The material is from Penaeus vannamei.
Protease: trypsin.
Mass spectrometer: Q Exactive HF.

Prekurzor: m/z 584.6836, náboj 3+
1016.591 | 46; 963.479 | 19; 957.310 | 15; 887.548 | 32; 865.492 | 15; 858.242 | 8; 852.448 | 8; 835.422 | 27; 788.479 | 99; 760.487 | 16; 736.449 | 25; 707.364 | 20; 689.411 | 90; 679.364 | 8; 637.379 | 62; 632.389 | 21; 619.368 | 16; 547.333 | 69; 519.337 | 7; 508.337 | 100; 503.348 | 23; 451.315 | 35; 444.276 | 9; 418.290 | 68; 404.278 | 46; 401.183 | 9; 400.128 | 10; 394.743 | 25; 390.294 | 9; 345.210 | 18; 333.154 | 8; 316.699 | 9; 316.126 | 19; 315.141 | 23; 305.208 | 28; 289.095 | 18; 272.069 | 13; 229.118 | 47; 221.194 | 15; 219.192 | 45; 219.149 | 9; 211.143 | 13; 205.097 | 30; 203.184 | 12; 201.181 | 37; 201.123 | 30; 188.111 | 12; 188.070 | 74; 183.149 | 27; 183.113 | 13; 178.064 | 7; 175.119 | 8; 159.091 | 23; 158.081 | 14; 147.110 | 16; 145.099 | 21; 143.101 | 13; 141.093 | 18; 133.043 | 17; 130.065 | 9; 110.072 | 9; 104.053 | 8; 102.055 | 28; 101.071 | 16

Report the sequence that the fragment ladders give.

The precursor appears at m/z 584.6836 with charge 3+; its neutral mass is 1751.029 Da.

The y ladder begins at 19.018 (water plus a proton) and is read from the C-terminus:
y1 451.315: +432.297 = K(+304.21)
y2 508.337: +57.022 = G
y3 637.379: +129.042 = E
y4 736.449: +99.070 = V
y5 865.492: +129.043 = E
From the last y ion up to MH+: 886.54 = a gap (residues unknown)

b ladder as read from the N-terminus, with a proton (1.007) as the base:
b1 404.278: +403.271 = V with the terminal +304.21
b2 503.348: +99.070 = V
b3 632.389: +129.041 = E
b4 689.411: +57.022 = G
b5 788.479: +99.068 = V
b6 887.548: +99.069 = V
b7 1016.591: +129.043 = E

The assignment is (itraq8)-VVEGVVEVEGK(itraq8), and calculation gives its mass as 1751.029 Da.

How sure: firm
Marked peaks:
102.06	Imm-E
404.28	b1
451.32	y1
503.35	b2
508.34	y2
619.37	y3-H2O
632.39	b3
637.38	y3
689.41	b4
736.45	y4
760.49	a5
788.48	b5
865.49	y5
887.55	b6
1016.59	b7